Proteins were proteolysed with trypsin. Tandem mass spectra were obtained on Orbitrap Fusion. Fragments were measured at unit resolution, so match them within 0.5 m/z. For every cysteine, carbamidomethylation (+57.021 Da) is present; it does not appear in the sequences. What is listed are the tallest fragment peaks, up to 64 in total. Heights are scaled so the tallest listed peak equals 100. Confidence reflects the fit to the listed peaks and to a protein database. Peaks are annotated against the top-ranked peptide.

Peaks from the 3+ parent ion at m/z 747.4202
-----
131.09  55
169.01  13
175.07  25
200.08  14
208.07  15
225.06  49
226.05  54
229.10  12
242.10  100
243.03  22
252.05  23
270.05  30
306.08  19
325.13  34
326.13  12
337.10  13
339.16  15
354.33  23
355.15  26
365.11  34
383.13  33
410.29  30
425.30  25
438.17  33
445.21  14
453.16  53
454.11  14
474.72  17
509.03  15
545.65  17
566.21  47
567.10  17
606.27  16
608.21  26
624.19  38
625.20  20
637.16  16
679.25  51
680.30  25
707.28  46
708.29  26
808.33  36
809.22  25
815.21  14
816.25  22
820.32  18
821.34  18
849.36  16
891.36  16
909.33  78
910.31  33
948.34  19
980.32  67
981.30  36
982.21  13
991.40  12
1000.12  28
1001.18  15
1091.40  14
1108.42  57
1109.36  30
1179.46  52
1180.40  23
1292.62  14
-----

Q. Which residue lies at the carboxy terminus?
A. It is arginine (R).

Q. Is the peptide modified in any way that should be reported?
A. No modifications to list.

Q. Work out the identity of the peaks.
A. 175.07 y(1), 306.08 y(2), 453.16 y(3), 566.21 y(4), 679.25 y(5), 808.33 y(6), 909.33 y(7), 980.32 y(8), 1108.42 y(9), 1179.46 y(10), 1292.62 y(11), 1000.12 y(18)++, 242.10 b(2), 339.16 b(3), 624.19 b(6), 849.36 b(8), 425.30 b(8)++, 948.34 b(9), 891.36 y(7)-H2O, 1091.40 y(9)-NH3, 606.27 b(6)-H2O, 454.11 y(3) M+1, 567.10 y(4) M+1, 625.20 b(6) M+1, 680.30 y(5) M+1, 910.31 y(7) M+1, 981.30 y(8) M+1, 1109.36 y(9) M+1, 1180.40 y(10) M+1

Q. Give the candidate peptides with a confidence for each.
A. LQPATLPQVLAQATEILFMR (0.99)

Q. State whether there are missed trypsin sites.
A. No missed cleavages.

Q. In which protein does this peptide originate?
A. Nuclear cap-binding protein subunit 1 (Cbp80, Q7K4N3, Drosophila melanogaster), residues 385 to 404.

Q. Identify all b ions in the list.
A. b2, b3, b6, b8 and b9.